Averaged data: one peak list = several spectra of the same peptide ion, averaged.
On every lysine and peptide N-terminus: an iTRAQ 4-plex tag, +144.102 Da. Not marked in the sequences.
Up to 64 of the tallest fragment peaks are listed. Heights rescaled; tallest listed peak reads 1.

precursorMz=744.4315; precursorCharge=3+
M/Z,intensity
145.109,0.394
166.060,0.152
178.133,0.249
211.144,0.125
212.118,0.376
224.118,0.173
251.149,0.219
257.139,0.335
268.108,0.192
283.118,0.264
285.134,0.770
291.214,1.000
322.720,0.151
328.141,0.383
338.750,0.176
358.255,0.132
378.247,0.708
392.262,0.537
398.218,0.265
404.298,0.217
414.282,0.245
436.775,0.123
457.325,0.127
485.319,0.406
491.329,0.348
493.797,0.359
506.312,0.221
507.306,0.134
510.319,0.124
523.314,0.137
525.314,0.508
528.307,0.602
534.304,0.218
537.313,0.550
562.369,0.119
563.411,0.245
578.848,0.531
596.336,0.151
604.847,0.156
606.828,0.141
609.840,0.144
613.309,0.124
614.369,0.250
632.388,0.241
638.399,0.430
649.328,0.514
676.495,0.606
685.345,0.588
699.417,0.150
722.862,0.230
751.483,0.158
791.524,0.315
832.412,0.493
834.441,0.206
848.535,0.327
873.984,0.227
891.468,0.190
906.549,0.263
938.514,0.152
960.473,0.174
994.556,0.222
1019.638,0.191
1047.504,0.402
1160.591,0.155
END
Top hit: KLNVENSYFPLFVTK
Assignment confidence: firm, 99%
Elemental formula: C98[13C]9H167N22[15N]3O26; Calculated mass: 2230.2727 Da; Bonds covered: 10 of 14; Order taken from the database: K1-N3, V4-E5, Y8-F9
Assigned peaks:
intact tag	145.109
y_1	291.214
b_3(2+)	322.720
y_2	392.262
b_5(2+)	436.775
y_3	491.329
b_6(2+)	493.797
b_7-H2O(2+)	528.307
b_7(2+)	537.313
b_8-H2O(2+)	609.840
y_4	638.399
y_5	751.483
y_6	848.535

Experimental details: The sample analysed here came from Plasmodium falciparum. Fragmentation mode: HCD.